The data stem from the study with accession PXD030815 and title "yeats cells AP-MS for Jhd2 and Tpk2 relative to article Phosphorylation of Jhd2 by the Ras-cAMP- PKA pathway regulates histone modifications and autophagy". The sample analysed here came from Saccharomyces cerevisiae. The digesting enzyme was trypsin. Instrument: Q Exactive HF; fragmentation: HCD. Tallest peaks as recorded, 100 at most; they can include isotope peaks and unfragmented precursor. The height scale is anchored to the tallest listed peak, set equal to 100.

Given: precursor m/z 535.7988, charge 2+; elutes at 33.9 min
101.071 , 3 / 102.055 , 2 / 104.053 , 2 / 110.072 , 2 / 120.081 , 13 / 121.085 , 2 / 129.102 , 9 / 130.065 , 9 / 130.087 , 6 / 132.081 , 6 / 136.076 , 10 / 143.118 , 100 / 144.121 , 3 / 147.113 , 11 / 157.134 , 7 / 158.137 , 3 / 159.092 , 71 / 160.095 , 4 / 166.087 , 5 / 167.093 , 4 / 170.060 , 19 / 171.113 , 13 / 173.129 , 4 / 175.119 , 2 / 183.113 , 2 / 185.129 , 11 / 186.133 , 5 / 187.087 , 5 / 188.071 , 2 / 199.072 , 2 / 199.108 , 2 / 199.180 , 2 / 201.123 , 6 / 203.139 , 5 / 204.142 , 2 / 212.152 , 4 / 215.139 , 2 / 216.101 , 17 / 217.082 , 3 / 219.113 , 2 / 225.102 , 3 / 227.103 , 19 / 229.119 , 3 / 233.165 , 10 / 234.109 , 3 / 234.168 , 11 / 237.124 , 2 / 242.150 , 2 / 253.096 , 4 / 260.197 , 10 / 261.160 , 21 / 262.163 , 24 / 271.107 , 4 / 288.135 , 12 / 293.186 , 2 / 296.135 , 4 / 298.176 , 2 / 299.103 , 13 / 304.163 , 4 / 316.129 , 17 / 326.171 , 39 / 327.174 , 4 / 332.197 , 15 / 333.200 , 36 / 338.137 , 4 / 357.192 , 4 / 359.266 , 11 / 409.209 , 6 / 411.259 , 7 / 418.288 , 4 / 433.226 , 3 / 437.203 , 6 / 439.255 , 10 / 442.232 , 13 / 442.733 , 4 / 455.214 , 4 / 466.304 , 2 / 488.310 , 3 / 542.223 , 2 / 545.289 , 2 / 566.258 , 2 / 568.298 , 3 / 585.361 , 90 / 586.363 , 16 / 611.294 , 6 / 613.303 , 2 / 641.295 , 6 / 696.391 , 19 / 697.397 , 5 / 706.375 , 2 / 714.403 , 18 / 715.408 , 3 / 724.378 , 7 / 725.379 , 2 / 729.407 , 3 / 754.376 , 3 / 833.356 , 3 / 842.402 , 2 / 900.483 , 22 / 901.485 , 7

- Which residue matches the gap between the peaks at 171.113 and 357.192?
  Observed difference: 186.079. Matching residue: tryptophan (W). Residue mass: 186.079.

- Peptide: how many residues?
  9 amino acid residues.

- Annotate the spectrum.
  147.11 -> y1, 260.20 -> y2, 359.27 -> y3, 488.31 -> y4, 585.36 -> y5, 293.19 -> y5++, 714.40 -> y6, 900.48 -> y7, 171.11 -> b2, 357.19 -> b3, 129.10 -> y1-H2O, 130.09 -> y1-NH3, 696.39 -> y6-H2O, 442.23 -> y7-NH3++, 143.12 -> a2, 199.11 -> internal EP-CO, 201.12 -> internal EV-CO, 227.10 -> internal EP, 229.12 -> internal EV, 288.14 -> internal WE-CO, 316.13 -> internal WE, 326.17 -> internal PEV, 439.26 -> internal PEVI, 455.21 -> internal EPEV, 542.22 -> internal WEPE, 102.06 -> immonium E, 159.09 -> immonium W, 144.12 -> a2 M+1, 160.10 -> immonium W M+1, 327.17 -> internal PEV M+1, 442.73 -> y7-NH3++ M+1, 586.36 -> y5 M+1, 697.40 -> y6-H2O M+1, 715.41 -> y6 M+1, 901.49 -> y7 M+1

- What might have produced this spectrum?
  #1 GIWEPEVIK 0.99

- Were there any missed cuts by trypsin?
  Missed sites: 0.

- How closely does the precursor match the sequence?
  The m/z calculates to 535.7977, so the error is +2.1 ppm.